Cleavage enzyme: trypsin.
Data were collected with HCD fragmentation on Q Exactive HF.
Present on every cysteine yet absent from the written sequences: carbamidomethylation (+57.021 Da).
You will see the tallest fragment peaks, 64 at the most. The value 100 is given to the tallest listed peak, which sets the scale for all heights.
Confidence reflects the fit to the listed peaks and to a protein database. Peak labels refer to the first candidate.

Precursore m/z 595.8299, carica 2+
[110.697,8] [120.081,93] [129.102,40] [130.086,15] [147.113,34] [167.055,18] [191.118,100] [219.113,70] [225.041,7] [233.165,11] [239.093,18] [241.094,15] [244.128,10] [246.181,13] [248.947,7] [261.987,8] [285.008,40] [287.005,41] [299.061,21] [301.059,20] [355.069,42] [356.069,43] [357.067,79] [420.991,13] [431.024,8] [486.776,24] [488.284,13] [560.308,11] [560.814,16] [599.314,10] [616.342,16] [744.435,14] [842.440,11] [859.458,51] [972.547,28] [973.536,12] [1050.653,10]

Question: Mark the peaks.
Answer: {"y1": 147.11, "y2": 246.18, "y4": 488.28, "y5": 616.34, "y6": 744.44, "y7": 859.46, "y8": 972.55, "y8++": 486.78, "y9++": 560.31, "b2": 219.11, "y1-H2O": 129.10, "y1-NH3": 130.09, "y5-NH3": 599.31, "y7-NH3": 842.44, "a2": 191.12, "DK internal": 244.13, "immonium F": 120.08}

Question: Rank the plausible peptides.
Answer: AFLDKQNQVK (high, 99%)

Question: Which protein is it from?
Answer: Integrin alpha-4 (ITGA4, P13612), residues 237 to 246.

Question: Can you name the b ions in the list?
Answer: b2.